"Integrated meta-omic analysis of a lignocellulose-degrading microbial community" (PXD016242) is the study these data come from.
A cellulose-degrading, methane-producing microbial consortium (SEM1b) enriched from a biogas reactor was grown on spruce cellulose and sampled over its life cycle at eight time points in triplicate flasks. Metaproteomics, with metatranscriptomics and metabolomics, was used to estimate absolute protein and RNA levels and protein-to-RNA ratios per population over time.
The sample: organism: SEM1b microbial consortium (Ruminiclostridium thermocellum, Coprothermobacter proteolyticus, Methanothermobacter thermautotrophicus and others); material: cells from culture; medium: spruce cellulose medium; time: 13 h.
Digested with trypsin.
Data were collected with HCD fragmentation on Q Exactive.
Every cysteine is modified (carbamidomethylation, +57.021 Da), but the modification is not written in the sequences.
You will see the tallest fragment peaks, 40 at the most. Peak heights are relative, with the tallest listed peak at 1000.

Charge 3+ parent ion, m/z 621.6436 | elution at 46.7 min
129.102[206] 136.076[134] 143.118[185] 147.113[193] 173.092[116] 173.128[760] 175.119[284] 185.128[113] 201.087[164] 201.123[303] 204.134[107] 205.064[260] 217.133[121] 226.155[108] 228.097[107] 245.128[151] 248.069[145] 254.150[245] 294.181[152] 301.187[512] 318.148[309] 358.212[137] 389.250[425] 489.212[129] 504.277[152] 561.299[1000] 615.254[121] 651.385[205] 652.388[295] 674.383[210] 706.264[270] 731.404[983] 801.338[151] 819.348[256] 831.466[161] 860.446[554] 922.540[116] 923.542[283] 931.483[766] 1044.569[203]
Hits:
  SCAGLGCLLAEGIGDTIR (99%)
Mods: only the fixed ones; Formula: C76H131N23O27S2; Theoretical neutral mass: 1861.9026 Da; Organism: Acetivibrio thermocellus; Measured neutral mass: 1861.909 Da; Order not fixed by the main ion series: S1-C2, A3-L5, G6-C7, T16-I17
Ions assigned: int AE-CO at 173.092, y1 at 175.119, int LA at 185.128, int AE at 201.087, b2 at 248.069, y3 at 389.250, b5 at 489.212, y4 at 504.277, y5 at 561.299, y6 at 674.383, b7 at 706.264, y7 at 731.404, b8-H2O at 801.338, b8 at 819.348, y8 at 860.446, y9 at 931.483, y10 at 1044.569